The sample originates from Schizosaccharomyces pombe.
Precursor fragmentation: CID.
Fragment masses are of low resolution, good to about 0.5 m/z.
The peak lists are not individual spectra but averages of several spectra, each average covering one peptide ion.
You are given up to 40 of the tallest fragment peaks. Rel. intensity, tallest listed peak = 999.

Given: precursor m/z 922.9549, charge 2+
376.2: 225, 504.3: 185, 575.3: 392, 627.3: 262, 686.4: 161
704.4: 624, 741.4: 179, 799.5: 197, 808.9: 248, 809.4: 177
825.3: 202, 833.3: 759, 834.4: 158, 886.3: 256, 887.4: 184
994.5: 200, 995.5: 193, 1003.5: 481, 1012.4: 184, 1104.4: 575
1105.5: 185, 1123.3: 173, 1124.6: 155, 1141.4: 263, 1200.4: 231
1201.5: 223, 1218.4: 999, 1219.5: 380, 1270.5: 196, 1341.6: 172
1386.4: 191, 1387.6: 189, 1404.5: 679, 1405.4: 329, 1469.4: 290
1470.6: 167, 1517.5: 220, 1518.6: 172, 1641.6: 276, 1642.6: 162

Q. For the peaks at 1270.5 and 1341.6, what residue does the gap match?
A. The interval measures 71.1 and matches alanine (A), residue mass 71.0.

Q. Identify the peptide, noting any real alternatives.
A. VEVLWNTVAEEAQGDGK [99%]

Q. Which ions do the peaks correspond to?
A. 376.2 y4, 504.3 y5, 575.3 y6, 627.3 b5, 704.4 y7, 741.4 b6, 808.9 y15^2+, 825.3 b7-NH3, 833.3 y8, 834.4 y8 13C, 886.3 y9-H2O, 887.4 y9-H2O 13C, 994.5 b9-H2O, 1003.5 y10, 1012.4 b9, 1104.4 y11, 1105.5 y11 13C, 1141.4 b10, 1200.4 y12-H2O, 1218.4 y12, 1219.5 y12 13C, 1270.5 b11, 1341.6 b12, 1404.5 y13, 1405.4 y13 13C, 1469.4 b13, 1470.6 b13 13C, 1517.5 y14, 1518.6 y14 13C, 1641.6 b15, 1642.6 b15 13C